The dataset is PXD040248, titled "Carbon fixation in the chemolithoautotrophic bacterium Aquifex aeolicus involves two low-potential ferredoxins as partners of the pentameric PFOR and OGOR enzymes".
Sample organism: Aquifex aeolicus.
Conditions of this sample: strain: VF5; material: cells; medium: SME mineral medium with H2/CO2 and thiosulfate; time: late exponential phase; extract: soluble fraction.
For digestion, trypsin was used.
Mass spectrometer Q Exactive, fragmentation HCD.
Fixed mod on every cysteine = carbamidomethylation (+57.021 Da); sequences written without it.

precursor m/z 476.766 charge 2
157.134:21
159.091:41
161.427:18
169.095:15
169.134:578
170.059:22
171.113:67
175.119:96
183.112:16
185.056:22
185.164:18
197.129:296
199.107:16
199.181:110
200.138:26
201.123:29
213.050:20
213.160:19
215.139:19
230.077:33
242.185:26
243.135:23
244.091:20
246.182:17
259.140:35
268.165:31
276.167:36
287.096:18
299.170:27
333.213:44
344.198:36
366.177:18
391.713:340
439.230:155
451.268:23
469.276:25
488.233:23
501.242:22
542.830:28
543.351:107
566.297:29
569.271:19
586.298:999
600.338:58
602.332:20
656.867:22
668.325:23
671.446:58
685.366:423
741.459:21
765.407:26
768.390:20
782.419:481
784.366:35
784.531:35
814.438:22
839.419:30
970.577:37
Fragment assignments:
| m/z | ion |
|---|---|
| 169.134 | int PV-CO |
| 171.113 | b2 |
| 175.119 | y1 |
| 197.129 | int PV |
| 259.140 | y2-NH3 |
| 268.165 | b3 |
| 276.167 | y2 |
| 344.198 | int PVF |
| 391.713 | y6²⁺ |
| 439.230 | y3 |
| 569.271 | y4-NH3 |
| 586.298 | y4 |
| 685.366 | y5 |
| 782.419 | y6 |
Leading candidate: GLPVFYTR
Conf.: secure
Mods: none; Elemental formula: C46H69N11O11; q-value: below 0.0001; Protein match: nicotinamidase (pncA, O67117); Observed mass: 951.517 Da; Order not shown by the fragments: G1-L2
Probably co-isolated: LLDNGELKPLSVK (3+, m/z 475.95): y2 246.182, y3 333.213, y5 543.351, y6 671.446, y7 784.531